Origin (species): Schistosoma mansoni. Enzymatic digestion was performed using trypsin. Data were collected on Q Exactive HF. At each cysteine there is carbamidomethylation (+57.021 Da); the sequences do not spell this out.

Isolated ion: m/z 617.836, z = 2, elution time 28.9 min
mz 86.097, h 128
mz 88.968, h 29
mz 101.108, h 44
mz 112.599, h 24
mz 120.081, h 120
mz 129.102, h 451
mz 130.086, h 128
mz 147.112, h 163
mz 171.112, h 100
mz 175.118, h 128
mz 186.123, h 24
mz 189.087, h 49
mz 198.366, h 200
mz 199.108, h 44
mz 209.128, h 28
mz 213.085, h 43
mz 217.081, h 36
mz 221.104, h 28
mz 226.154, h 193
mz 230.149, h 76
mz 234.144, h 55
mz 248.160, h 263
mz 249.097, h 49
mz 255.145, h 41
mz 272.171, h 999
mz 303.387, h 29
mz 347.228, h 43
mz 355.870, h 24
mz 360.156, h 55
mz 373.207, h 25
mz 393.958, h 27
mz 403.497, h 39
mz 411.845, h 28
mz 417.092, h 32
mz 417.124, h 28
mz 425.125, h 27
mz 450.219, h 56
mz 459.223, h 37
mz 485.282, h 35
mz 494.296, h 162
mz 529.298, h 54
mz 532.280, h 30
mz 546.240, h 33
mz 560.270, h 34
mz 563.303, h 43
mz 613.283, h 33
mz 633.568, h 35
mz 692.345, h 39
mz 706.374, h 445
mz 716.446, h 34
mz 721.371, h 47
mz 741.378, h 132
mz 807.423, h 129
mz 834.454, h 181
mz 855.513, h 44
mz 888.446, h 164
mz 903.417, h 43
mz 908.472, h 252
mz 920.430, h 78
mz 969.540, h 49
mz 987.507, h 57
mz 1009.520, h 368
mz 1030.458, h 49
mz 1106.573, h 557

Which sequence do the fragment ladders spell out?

Precursor m/z = 617.836, charge = 2+, neutral mass = 1233.657 Da.

Stepping through the y ions from the C-terminus, beginning from water plus a proton (19.018):
y1 147.112: +128.094 = K
y2 248.160: +101.048 = T
y3 347.228: +99.068 = V
y4 494.296: +147.068 = F
y6 706.374: +212.078 = possibly D + P
y7 807.423: +101.049 = T
y8 908.472: +101.049 = T
y9 1009.520: +101.048 = T
y10 1106.573: +97.053 = P
Delta (MH+ - last y): 128.09 = K

In the b series, reading runs from the N-terminus and begins at a proton (1.007):
b2 226.154: +225.147 = possibly K + P
b 529.298: +303.144 = possibly M(+15.99) + R
b 741.378: +212.080 = possibly D + P
b 888.446: +147.068 = F
b 987.507: +99.061 = V
Taking water and the last b ion from MH+ leaves 229.15 = possibly K + T

Sequence with mass gaps: KPTTT{212.080}FVTK.

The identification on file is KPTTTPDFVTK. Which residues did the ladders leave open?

212.080: PD, 212.080 by calculation
Whole peptide: calculated 1233.661 Da, measured 1233.657.

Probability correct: 0.99
Assigned peaks:
mz,ion
101.108,a1
120.081,immonium F
129.102,y1-H2O
130.086,y1-NH3
147.112,y1
171.112,internal PT-CO
199.108,internal PT
209.128,b2-NH3
213.085,internal PD
226.154,b2
230.149,y2-H2O
248.160,y2
347.228,y3
360.156,internal PDF
459.223,internal PDFV
494.296,y4
529.298,b5
560.270,internal PDFVT
613.283,internal PTTTPD
706.374,y6
741.378,b7
807.423,y7
888.446,b8
908.472,y8
987.507,b9
1009.520,y9
1106.573,y10
Probably mixed in: DTVNNELSESK, charge 2, m/z 618.29; its peaks: b2 217.081, y2 234.144, y4 450.219, y5 563.303, y6 692.345, y8 920.430